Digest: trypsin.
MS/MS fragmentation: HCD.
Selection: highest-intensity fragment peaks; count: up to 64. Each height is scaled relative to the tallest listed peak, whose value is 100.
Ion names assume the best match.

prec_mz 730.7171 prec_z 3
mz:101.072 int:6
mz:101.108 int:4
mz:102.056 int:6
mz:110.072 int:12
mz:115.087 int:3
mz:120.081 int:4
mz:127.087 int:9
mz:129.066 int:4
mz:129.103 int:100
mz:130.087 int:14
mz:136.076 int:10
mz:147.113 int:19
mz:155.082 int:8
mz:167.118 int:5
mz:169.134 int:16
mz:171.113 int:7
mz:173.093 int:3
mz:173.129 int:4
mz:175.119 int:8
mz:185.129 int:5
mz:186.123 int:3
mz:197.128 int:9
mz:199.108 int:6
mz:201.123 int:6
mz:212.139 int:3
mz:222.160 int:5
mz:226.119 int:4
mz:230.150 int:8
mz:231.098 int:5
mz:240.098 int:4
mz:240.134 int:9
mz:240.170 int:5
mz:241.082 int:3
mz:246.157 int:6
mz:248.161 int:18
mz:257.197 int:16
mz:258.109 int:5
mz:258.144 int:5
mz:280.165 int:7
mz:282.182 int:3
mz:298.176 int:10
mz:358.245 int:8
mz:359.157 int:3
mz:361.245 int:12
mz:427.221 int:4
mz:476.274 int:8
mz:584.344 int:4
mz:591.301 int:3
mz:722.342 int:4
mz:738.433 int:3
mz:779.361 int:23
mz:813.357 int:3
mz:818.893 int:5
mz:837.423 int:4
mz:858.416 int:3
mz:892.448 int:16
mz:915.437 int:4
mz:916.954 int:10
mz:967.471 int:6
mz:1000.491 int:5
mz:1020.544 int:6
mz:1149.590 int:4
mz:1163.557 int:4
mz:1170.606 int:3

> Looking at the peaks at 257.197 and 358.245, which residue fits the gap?
Taking the difference yields 101.048, in agreement with threonine (T), residue mass 101.048.

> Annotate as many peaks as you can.
101.072 = Q immonium, 101.108 = a_1, 102.056 = E immonium, 129.103 = b_2^2, 130.087 = y_1-NH3, 147.113 = y_1, 169.134 = int(PV-CO), 171.113 = b_3-NH3^2, 173.129 = int(VT-CO), 197.128 = int(PV), 199.108 = int(TP), 201.123 = int(VT), 230.150 = y_2-H2O, 231.098 = int(TE), 240.098 = int(EQ-H2O), 240.134 = int(EK-H2O), 240.170 = b_2-NH3, 248.161 = y_2, 257.197 = b_2, 258.109 = int(EQ), 258.144 = int(EK), 280.165 = int(TPV-H2O), 298.176 = int(TPV), 358.245 = b_3, 359.157 = int(TEQ), 361.245 = y_3, 427.221 = int(PVTE), 476.274 = y_4, 591.301 = y_5, 722.342 = y_6, 779.361 = y_7, 818.893 = y_14^2, 892.448 = y_8, 916.954 = y_16^2, 967.471 = y_17^2, 1020.544 = y_9, 1149.590 = y_10, 1170.606 = b_10

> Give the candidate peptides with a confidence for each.
  KKTPVTEQEEKLGMDDLTK (confident)

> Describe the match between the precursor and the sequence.
With a calculated m/z of 730.7156, the error comes to +2.1 ppm.

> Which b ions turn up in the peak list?
b2, b3 and b10.

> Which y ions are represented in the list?
y1, y2, y3, y4, y5, y6, y7, y8, y9, y10, y14, y16 and y17.